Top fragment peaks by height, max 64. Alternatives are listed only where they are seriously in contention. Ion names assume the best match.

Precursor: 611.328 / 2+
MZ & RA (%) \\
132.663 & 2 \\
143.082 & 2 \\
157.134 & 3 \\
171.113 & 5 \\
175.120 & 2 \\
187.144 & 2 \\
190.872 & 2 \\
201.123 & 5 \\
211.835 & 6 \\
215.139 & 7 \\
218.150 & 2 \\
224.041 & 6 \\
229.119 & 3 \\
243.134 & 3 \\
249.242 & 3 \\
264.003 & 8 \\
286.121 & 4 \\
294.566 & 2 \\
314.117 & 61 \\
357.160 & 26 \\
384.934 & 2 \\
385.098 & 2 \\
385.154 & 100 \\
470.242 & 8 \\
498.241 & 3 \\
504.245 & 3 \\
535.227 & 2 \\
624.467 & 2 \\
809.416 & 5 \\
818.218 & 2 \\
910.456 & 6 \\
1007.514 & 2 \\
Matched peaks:
175.120  y_1
187.144  a_2
215.139  b_2
809.416  y_6
910.456  y_7
1007.514  y_8
Call: LTPTYETIQR (0.90)
Mods: none
Elemental formula: C54H88N14O18
Theoretical neutral mass: 1220.6401 Da
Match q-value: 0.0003
Order not fixed by the main ion series: L1-T2, Y5-Q9

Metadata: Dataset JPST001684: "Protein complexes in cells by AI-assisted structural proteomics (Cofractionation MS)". The biological material was derived from Bacillus subtilis subsp. subtilis str. 168. Conditions of this sample: strain: 168. Protease: trypsin. The peptides were measured on Q Exactive.